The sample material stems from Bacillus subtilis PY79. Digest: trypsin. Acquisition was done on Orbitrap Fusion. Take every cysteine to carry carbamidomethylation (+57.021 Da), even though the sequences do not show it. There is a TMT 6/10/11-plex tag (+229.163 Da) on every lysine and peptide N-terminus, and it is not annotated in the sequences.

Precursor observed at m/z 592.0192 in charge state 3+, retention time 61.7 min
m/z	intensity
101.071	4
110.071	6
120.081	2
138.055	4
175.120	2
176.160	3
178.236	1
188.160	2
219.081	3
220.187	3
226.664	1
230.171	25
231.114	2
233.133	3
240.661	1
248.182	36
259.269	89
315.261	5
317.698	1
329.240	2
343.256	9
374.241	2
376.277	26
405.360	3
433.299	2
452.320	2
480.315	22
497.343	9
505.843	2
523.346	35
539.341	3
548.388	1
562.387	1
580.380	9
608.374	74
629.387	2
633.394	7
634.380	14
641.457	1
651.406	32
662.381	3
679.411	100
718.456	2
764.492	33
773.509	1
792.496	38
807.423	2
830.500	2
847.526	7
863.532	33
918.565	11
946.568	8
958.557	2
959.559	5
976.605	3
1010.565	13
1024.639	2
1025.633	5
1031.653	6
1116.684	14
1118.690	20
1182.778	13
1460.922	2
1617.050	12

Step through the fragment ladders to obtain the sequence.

The neutral mass is 1773.036 Da for the 3+ precursor at m/z 592.0192.

Reading the y ions from the C-terminus, with water plus a proton (19.018) as the start:
y1 376.277: +357.259 = K(+229.16)
y2 523.346: +147.069 = F
y3 651.406: +128.060 = Q
y4 764.492: +113.086 = L/I
What remains between the final y ion and the whole peptide (MH+)? 1009.55 = a gap of unknown composition

Beginning at a proton (1.007), read the b ions from the N-terminus:
b1 343.256: +342.249 = L/I with the terminal +229.16
b2 480.315: +137.059 = H
b3 608.374: +128.059 = Q
b4 679.411: +71.037 = A
b5 792.496: +113.085 = L/I
b6 863.532: +71.036 = A
b7 1010.565: +147.033 = M(+15.99)

Assigned peptide IHQAIAM[+15.9949]IQFK, theoretical mass 1773.038 Da. Note that the steps do not separate L from I.

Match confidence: confident, 99%
Ion assignments: y1+ = 376.28, y2+ = 523.35, y3+ = 651.41, y4+ = 764.49, b1+ = 343.26, b2+ = 480.32, b2++ = 240.66, b3+ = 608.37, b4+ = 679.41, b5+ = 792.50, b6+ = 863.53, b7+ = 1010.57, y3-H2O+ = 633.39, y3-NH3+ = 634.38, y5-CH4SO+ = 847.53, y6-CH4SO+ = 918.57, y7-CH4SO+ = 1031.65, b4-NH3+ = 662.38, b7-CH4SO+ = 946.57, a1+ = 315.26, a2+ = 452.32, a3+ = 580.38, int(AM[+15.9949]) = 219.08, imm. Q = 101.07, imm. H = 110.07, imm. F = 120.08, cleaved tag = 230.17